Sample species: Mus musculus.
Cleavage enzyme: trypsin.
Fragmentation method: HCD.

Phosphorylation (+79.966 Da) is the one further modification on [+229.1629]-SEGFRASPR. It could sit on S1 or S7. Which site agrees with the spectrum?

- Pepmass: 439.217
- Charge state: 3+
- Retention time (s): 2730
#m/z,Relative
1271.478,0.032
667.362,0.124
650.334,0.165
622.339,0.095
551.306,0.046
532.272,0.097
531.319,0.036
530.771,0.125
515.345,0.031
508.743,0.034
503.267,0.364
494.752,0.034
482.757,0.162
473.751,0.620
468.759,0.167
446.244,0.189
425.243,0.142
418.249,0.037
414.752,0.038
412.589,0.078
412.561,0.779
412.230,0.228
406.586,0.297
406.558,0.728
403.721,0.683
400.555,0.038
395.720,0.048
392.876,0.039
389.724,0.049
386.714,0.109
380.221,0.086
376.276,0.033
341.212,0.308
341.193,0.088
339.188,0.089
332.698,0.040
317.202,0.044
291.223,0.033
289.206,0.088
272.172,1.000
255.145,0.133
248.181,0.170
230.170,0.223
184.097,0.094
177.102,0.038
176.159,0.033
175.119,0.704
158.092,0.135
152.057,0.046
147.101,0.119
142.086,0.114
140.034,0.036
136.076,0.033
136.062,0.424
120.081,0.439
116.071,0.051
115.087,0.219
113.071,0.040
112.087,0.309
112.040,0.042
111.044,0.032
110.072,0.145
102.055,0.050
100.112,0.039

The site is S7, and the peptide is written [+229.1629]-SEGFRAS[+79.9663]PR. It is S7, and not S1, that fits b5++ at 403.721, b2 at 446.244 and b3 at 503.267.

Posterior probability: 99%
Annotation: immonium E 102.055, immonium R-NH3 112.087, immonium F 120.081, y1-NH3 158.092, y1 175.119, cleaved tag 230.170, y2-NH3 255.145, y2 272.172, a1 289.206, b1 317.202, y3-H3PO4 341.193, y7-H3PO4++ 386.714, b5++ 403.721, parent-H3PO4+++ 406.558, y4-H3PO4 412.230, a2 418.249, b2 446.244, b7-H3PO4++ 473.751, b3 503.267, a4 622.339, b4 650.334